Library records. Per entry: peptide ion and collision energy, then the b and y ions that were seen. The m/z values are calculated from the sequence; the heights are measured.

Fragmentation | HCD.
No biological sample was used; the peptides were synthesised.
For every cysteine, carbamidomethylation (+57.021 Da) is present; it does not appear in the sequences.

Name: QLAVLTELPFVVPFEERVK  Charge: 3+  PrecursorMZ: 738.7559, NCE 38
1459.831 [1.0%] y12
1346.747 [31.0%] y11
1249.694 [7.0%] y10
1102.625 [11.0%] y9
1003.557 [23.0%] y8
904.489 [100.0%] y7
868.514 [6.0%] b8
807.436 [13.0%] y6
755.430 [6.0%] b7
673.877 [3.0%] y11(2+)
660.367 [8.0%] y5
531.325 [14.0%] y4
525.340 [2.0%] b5
452.748 [13.0%] y7(2+)
412.255 [5.0%] b4
402.282 [6.0%] y3
313.187 [16.0%] b3
242.150 [20.0%] b2
147.113 [5.0%] y1

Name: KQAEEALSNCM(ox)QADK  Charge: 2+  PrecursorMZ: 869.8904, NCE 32
1610.678 [11.5%] y14
1482.620 [53.9%] y13
1411.583 [23.1%] y12
1282.540 [30.8%] y11
1153.498 [46.2%] y10
1082.460 [57.7%] y9
969.376 [100.0%] y8
882.344 [23.1%] y7
857.436 [19.2%] b8
796.838 [15.4%] b14(2+)
770.404 [76.9%] b7
768.302 [19.2%] y6
657.320 [34.6%] b6
608.271 [19.2%] y5
586.283 [26.9%] b5
461.235 [26.9%] y4
457.241 [23.1%] b4
333.177 [46.2%] y3
328.198 [34.6%] b3
262.140 [50.0%] y2
257.161 [38.5%] b2
147.113 [38.5%] y1

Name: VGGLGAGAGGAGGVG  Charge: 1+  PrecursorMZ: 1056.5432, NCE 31
981.511 [63.0%] b14
900.453 [60.0%] y13
882.443 [85.0%] b13
843.432 [31.0%] y12
825.421 [85.0%] b12
768.400 [71.0%] b11
730.348 [55.0%] y11
697.363 [43.0%] b10
673.326 [77.0%] y10
640.341 [74.0%] b9
602.289 [62.0%] y9
583.320 [58.0%] b8
545.268 [100.0%] y8
512.283 [43.0%] b7
474.231 [61.0%] y7
455.261 [27.0%] b6
417.209 [34.0%] y6
384.224 [32.0%] b5
360.188 [23.0%] y5
327.203 [17.0%] b4
289.151 [14.0%] y4
214.119 [38.0%] b3
157.097 [14.0%] b2

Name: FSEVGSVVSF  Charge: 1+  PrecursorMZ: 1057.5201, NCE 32
892.441 [3.5%] b9
805.409 [8.2%] b8
706.341 [35.3%] b7
607.272 [49.4%] b6
595.309 [3.5%] y6
520.240 [30.6%] b5
463.219 [64.7%] b4
364.150 [100.0%] b3
352.187 [16.5%] y3
253.118 [32.9%] y2
235.108 [38.8%] b2
166.086 [8.2%] y1

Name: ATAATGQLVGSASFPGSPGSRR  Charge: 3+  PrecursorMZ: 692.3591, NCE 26
1002.516 [2.0%] y21(2+)
951.993 [61.0%] y20(2+)
916.474 [54.0%] y19(2+)
880.956 [100.0%] y18(2+)
830.432 [93.0%] y17(2+)
813.446 [2.0%] b9
801.921 [19.0%] y16(2+)
737.892 [35.0%] y15(2+)
714.378 [3.0%] b8
681.350 [48.0%] y14(2+)
603.305 [6.0%] y12(2+)
601.294 [2.0%] b7
559.789 [2.0%] y11(2+)
524.270 [2.0%] y10(2+)
480.754 [1.0%] y9(2+)
473.235 [1.0%] b6
416.214 [6.0%] b5
315.166 [11.0%] b4
244.129 [12.0%] b3
173.092 [16.0%] b2